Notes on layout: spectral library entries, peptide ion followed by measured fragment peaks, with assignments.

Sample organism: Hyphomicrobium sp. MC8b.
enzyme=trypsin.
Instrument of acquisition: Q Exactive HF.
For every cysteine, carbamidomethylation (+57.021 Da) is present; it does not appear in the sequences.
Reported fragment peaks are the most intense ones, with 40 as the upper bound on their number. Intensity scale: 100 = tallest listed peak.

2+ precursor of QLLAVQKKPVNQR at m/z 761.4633
129.102[19]
197.129[31] int. PV
213.919[14]
214.154[62] a2
224.140[11] b2-18
239.149[18]
240.133[16]
242.149[39] b2
257.160[13] int. QK
258.144[14]
275.172[31]
299.174[11]
316.187[13]
338.205[49] b3-17
355.234[13] b3
374.239[12]
387.221[17]
388.227[43]
408.261[32] b4-18
409.244[29] b4-17
426.265[10] b4
446.279[12]
469.284[13]
613.341[100] y5
741.435[54] y6
752.457[11] precursor-18(2+)
752.955[17] precursor-17(2+)
869.531[58] y7
980.573[13] y8-17
997.589[73] y8
1096.654[45] y9
1167.687[42] y10
1168.669[12]
1280.765[16] y11
Probability correct: 0.99